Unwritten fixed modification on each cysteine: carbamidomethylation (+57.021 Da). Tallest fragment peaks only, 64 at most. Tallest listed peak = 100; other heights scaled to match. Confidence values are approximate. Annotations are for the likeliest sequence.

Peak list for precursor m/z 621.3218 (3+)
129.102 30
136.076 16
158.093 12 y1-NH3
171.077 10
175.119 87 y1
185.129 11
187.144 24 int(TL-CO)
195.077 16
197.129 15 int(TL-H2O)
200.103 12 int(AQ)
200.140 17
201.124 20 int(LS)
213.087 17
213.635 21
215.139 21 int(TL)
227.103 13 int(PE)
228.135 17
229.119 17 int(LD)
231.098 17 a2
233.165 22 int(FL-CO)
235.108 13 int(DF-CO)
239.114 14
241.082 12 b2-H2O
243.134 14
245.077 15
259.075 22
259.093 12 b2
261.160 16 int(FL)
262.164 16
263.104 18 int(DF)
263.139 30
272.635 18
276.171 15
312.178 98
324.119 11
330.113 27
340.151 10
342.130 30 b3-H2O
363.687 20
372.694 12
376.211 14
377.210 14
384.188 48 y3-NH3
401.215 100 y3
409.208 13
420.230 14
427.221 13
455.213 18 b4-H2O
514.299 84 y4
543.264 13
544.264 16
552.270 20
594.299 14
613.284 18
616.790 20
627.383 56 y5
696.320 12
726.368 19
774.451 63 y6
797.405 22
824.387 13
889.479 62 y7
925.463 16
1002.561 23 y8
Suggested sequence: EETLSTAQLDFLLPER
How sure: 99%
Modifications: none; Chemical formula: C82H132N20O29; Calculated mass: 1860.9469 Da; Error: -1.8 ppm; Explained intensity: 53%; Source protein: Threonine--tRNA ligase (thrS, P67584); Residues: 483-498; Protein's organism: Staphylococcus aureus; Precursor neutral mass: 1860.944 Da; Residues whose order the peaks leave open: T3-Q8, P14-E15
Likely co-fragmented peptide: HTAPHVTLMDEIDVQALWDHR, charge 4, m/z 621.81; its peaks: 239.114 (b2); 312.178 (y2); 544.264 (b5); 613.284 (y4); 726.368 (y5); 797.405 (y6); 925.463 (y7)

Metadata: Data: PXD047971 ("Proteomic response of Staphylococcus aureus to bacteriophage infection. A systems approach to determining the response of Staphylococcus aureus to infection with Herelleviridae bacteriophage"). The sample material stems from Staphylococcus aureus. Experimental condition: strain: SA191REV (sequence type 239); material: cells; medium: LB. Protease used: trypsin. Mass spectrometer: Q Exactive HF.